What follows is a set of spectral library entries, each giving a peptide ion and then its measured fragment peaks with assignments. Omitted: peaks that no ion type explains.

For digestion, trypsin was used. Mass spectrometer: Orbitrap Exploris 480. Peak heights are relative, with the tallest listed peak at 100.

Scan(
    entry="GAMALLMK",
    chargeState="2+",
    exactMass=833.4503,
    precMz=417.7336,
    mz_values=[129.066, 129.102, 130.086, 147.113, 278.153, 298.213, 316.169, 391.236, 429.254, 504.321, 575.358, 706.398],
    intensity_values=[27, 44, 23, 46, 40, 26, 38, 33, 14, 36, 100, 57],
    ion=["b2", "y1-H2O", "y1-NH3", "y1", "y2", "int. ALL", "int. MAL", "y3", "int. MALL", "y4", "y5", "y6"]
)
How sure: 99%

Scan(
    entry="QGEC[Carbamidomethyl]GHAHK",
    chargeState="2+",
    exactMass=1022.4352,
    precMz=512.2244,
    mz_values=[110.071, 129.102, 130.086, 133.043, 147.113, 168.077, 169.061, 181.109, 186.087, 209.103, 266.161, 284.172, 297.120, 298.104, 315.130, 337.198, 346.159, 355.118, 355.209, 403.183, 410.679, 426.154, 492.268, 514.169, 549.289, 651.230, 652.216, 709.318, 722.267, 723.253, 740.274, 820.352, 838.365, 859.325, 860.312, 895.383],
    intensity_values=[100, 72, 46, 38, 57, 11, 15, 8, 15, 29, 30, 54, 11, 21, 20, 8, 11, 10, 33, 11, 9, 10, 22, 9, 60, 35, 62, 84, 54, 53, 9, 12, 19, 35, 38, 47],
    ion=["imm H", "y1-H2O", "y1-NH3", "imm C(cam)", "y1", "b2-H2O", "b2-NH3", "int. HA-CO", "b2", "int. HA", "y2-H2O", "y2", "b3-H2O", "b3-NH3", "b3", "y3-H2O", "int. HAH", "int. C[Carbamidomethyl]GH", "y3", "int. GHAH", "y7-H2O^2", "int. C[Carbamidomethyl]GHA", "y4", "b5-H2O", "y5", "b6-H2O", "b6-NH3", "y6", "b7-H2O", "b7-NH3", "b7", "y7-H2O", "y7", "b8-H2O", "b8-NH3", "y8"]
)
How sure: 99%